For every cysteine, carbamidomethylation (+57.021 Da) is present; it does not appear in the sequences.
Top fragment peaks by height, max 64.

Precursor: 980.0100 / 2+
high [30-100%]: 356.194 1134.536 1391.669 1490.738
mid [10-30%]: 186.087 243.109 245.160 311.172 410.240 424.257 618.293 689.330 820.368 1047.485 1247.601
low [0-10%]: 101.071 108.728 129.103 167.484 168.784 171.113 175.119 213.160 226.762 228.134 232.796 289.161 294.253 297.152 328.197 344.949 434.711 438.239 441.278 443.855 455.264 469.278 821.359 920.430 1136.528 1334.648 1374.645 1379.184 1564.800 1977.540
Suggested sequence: LGGQIVGSISGAVMAGGSQNR (confident, 99%)
Mods: none
Elemental formula: C80H139N27O28S
Monoisotopic mass: 1958.0004 Da
Error: +2.6 ppm
Share of listed intensity explained: 79%
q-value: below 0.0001
Neutral mass: 1958.005 Da
Order taken from the database: L1-G2, G11-V13, G16-Q19
Peak identities:
immonium Q	101.071
b2	171.113
y1	175.119
int GQ	186.087
int IV	213.160
b3	228.134
int QN	243.109
y2	289.161
a4	328.197
b4	356.194
a5	441.278
b5	469.278
y6	618.293
y7	689.330
y8	820.368
y11	1047.485
y12	1134.536
y13	1247.601
y14	1334.648
y15-NH3	1374.645
y15	1391.669
y16	1490.738

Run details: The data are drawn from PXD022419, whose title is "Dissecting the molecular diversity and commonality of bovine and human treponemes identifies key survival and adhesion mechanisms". Sample details: material: cell pellet. The digest was prepared with trypsin. Instrument of acquisition: Q Exactive.